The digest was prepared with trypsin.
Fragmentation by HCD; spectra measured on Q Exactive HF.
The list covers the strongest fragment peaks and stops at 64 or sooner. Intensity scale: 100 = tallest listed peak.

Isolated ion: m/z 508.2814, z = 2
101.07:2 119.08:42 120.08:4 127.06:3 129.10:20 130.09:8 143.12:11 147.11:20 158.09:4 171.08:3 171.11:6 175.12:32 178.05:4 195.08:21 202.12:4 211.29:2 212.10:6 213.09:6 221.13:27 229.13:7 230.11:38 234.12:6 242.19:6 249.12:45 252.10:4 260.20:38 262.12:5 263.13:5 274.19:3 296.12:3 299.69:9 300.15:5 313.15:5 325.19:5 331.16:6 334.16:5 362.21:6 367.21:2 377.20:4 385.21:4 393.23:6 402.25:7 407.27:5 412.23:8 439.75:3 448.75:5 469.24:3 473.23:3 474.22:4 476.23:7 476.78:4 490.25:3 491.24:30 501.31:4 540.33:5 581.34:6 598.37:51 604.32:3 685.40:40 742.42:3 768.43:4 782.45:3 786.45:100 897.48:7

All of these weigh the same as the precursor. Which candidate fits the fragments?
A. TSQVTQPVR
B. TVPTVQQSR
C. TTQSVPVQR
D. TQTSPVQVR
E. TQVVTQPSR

(D)
Matched ions (b and y): 2 for A, 1 for B, 6 for C, 10 for D and 3 for E.

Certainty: very high
Peak assignments:
  101.07 immonium Q
  158.09 y_1-NH3
  175.12 y_1
  202.12 a_2
  212.10 b_2-H2O
  213.09 b_2-NH3
  230.11 b_2
  274.19 y_2
  299.69 y_5++
  313.15 b_3-H2O
  325.19 int. PVQ
  331.16 b_3
  402.25 y_3
  448.75 y_8-H2O++
  501.31 y_4
  581.34 y_5-NH3
  598.37 y_5
  685.40 y_6
  768.43 y_7-H2O
  786.45 y_7
  897.48 y_8-NH3